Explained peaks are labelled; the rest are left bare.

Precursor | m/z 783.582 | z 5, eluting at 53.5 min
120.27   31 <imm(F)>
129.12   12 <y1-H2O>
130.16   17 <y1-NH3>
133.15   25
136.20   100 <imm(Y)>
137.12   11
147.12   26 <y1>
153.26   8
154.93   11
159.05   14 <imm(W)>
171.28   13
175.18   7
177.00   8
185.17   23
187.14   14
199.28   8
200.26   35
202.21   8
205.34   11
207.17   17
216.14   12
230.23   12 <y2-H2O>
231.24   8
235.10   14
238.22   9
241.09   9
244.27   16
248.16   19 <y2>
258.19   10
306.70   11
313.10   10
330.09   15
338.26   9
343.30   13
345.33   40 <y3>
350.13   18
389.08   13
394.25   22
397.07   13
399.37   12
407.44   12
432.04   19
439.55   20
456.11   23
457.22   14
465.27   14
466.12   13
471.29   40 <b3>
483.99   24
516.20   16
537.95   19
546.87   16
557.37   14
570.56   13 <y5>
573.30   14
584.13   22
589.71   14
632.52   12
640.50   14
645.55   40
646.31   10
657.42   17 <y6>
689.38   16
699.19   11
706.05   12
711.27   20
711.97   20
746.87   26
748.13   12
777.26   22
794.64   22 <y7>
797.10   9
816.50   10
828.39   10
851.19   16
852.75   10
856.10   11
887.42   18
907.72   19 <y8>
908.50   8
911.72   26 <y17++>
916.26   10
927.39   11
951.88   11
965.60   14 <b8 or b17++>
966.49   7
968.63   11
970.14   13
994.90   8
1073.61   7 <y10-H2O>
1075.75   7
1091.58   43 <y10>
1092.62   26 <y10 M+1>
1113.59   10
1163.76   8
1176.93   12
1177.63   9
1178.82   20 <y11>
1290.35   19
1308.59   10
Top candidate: FWHLPGINIDNLAYGFAYDDVADQSPSLHSPQPTK [0.99]
Modified residues: none; Formula: C180H257N45O54; Bond coverage: 11 of 34

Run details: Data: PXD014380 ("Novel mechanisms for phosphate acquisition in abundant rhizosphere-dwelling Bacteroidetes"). The sample was sourced from Flavobacterium sp. 316. Sample details: strain: DSM2064 (UW101); treatment: phosphate replete; dose: 1.4 mM KH2PO4; medium: Minimal A medium with glucose. The proteins had been digested by trypsin. MS used: Orbitrap Fusion ETD. Fragments were measured at unit resolution, so match them within 0.5 m/z.